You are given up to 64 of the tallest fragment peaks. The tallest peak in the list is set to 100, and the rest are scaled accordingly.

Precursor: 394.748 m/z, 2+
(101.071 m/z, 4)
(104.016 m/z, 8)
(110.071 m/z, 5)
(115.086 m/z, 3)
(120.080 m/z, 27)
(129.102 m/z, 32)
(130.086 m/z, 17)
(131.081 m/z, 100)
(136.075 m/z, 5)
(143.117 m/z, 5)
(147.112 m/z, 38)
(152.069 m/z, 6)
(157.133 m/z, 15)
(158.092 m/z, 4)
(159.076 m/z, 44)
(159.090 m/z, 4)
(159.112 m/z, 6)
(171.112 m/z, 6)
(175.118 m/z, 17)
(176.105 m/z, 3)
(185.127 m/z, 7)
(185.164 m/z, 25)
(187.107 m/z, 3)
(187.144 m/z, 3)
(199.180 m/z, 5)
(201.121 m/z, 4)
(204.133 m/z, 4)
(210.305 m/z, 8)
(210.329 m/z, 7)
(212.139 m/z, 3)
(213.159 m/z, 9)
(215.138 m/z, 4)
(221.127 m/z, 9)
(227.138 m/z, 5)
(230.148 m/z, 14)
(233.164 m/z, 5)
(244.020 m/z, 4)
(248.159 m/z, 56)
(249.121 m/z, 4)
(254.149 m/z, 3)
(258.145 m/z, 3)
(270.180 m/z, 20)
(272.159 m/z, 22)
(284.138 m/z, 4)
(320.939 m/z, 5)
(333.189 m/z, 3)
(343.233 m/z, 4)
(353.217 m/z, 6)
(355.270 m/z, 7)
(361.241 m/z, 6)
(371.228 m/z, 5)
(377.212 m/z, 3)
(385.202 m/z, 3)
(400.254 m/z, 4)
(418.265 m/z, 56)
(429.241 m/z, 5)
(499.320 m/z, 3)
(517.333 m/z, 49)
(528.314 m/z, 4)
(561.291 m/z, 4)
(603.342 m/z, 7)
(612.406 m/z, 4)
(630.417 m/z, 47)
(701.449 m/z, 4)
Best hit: SALVGLTK (99%)
Modifications: none
Elemental formula: C35H65N9O11
Calculated mass: 787.4804 Da
Bond coverage: 7 of 7
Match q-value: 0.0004
Order taken from the database: none
Interpreted peaks: {"y1": 147.112, "y2": 248.159, "y3": 361.241, "y4": 418.265, "y5": 517.333, "y6": 630.417, "y7": 701.449, "b2": 159.076, "b3": 272.159, "b4": 371.228, "y1-H2O": 129.102, "y1-NH3": 130.086, "y2-H2O": 230.148, "y3-H2O": 343.233, "y4-H2O": 400.254, "y4-NH3^2": 201.121, "y5-H2O": 499.320, "y6-H2O": 612.406, "b3-H2O": 254.149, "b4-H2O": 353.217, "a2": 131.081, "int GL-CO": 143.117, "int AL-CO": 157.133, "int GL": 171.112, "int AL": 185.127, "int LV-CO": 185.164, "int LT-CO": 187.144, "int LV": 213.159, "int LT": 215.138, "int LVG": 270.180}

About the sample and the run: enzyme=trypsin. The measurements were made on Q Exactive HF.